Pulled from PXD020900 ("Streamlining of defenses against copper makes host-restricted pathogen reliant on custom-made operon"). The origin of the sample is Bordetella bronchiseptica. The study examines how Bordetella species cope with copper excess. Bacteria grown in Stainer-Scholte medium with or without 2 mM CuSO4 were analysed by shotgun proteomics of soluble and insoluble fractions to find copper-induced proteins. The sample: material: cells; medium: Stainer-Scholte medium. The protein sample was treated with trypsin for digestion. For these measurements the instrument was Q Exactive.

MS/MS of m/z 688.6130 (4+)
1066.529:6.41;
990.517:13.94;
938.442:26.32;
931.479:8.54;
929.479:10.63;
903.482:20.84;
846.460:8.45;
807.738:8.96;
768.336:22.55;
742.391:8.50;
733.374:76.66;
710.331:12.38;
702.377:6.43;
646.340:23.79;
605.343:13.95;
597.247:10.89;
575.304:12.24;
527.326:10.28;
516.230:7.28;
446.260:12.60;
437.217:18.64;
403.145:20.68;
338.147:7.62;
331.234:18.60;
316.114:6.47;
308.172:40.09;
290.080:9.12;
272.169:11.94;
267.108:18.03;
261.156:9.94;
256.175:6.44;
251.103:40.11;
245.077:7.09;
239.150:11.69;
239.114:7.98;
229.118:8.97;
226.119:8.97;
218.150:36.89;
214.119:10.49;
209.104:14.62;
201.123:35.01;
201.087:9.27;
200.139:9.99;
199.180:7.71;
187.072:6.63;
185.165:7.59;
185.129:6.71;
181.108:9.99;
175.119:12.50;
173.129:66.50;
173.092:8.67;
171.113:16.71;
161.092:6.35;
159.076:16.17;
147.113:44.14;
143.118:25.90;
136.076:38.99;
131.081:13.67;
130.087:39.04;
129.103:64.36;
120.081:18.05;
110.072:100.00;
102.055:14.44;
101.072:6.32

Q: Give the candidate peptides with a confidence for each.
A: VAHEC(cam)ILDVRPLKETSGISAEDIAK
Estimated probability: 99%
Alternatives: nothing close

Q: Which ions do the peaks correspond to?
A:
y1	147.113
y2	218.150
y3	331.234
y4	446.260
y5	575.304
y6	646.340
y7	733.374
y8	846.460
y9	903.482
y10	990.517
y17+++	605.343
b2	171.113
b3	308.172
b4	437.217
b5	597.247
b6	710.331
b8	938.442
b12++	702.377
b22+++	807.738
y1-H2O	129.103
y1-NH3	130.087
y2-H2O	200.139
y2-NH3	201.123
a2	143.118
int. SA-CO	131.081
int. SA	159.076
int. AE-CO	173.092
int. AH-CO	181.108
int. IA	185.129
int. AE	201.087
int. AH	209.104
int. LD	229.118
int. HE-CO	239.114
int. ED	245.077
int. VR	256.175
int. HE	267.108
int. EC(cam)	290.080
int. AED	316.114
int. AHE	338.147
int. SAED	403.145
Imm-E	102.055
Imm-H	110.072

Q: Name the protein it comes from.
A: Glycine dehydrogenase (decarboxylating) (gcvP, Q7WP29), residues 805 to 829.

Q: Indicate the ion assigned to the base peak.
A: The ion at m/z 110.072 is Imm-H, corresponding to the immonium ion of histidine.

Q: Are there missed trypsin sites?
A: 1 left uncut: after K13.